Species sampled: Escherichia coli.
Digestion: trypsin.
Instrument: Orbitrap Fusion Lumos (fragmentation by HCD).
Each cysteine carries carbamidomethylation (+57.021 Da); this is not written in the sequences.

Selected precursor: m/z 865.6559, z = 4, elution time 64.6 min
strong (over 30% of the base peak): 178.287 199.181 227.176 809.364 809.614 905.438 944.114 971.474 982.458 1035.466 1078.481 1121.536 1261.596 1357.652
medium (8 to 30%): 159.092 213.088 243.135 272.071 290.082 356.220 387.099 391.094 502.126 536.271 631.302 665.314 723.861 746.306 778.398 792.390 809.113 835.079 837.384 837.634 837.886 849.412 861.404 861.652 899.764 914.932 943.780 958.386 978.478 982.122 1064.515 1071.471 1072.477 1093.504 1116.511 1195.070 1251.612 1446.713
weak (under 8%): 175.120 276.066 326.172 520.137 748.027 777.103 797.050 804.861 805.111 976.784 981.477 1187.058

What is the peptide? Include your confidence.
1) LLECDDPDLFNWLMNHGKPADAELEMMVR (99%)

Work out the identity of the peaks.
m/z 159.092: immonium W
m/z 175.120: y1+
m/z 199.181: a2+
m/z 213.088: int DP
m/z 227.176: b2+
m/z 243.135: int LE
m/z 272.071: int EC-H2O
m/z 276.066: int CD
m/z 290.082: int EC
m/z 326.172: int PDL
m/z 356.220: b3+
m/z 391.094: int CDD
m/z 520.137: int ECDD
m/z 536.271: y4+
m/z 631.302: y11++
m/z 665.314: y5+
m/z 723.861: y13++
m/z 746.306: b6+
m/z 748.027: y19+++
m/z 778.398: y6+
m/z 792.390: y14++
m/z 797.050: y20+++
m/z 809.113: y27++++
m/z 809.364: y27++++ M+1
m/z 809.614: y27++++ M+2
m/z 837.384: y28++++
m/z 837.634: y28++++ M+1
m/z 837.886: y28++++ M+2
m/z 849.412: y15++
m/z 861.404: p-NH3++++
m/z 861.652: p-NH3++++ M+1
m/z 905.438: y23+++
m/z 914.932: y16++
m/z 943.780: y24+++
m/z 944.114: y24+++ M+1
m/z 958.386: b8+
m/z 971.474: y17++
m/z 978.478: y8+
m/z 982.122: y25+++
m/z 982.458: y25+++ M+1
m/z 1035.466: y26+++
m/z 1064.515: y18++
m/z 1071.471: b9+
m/z 1078.481: y27+++
m/z 1093.504: y9+
m/z 1121.536: y19++
m/z 1195.070: y20++
m/z 1251.612: y21++
m/z 1261.596: y11+
m/z 1357.652: y23++
m/z 1446.713: y13+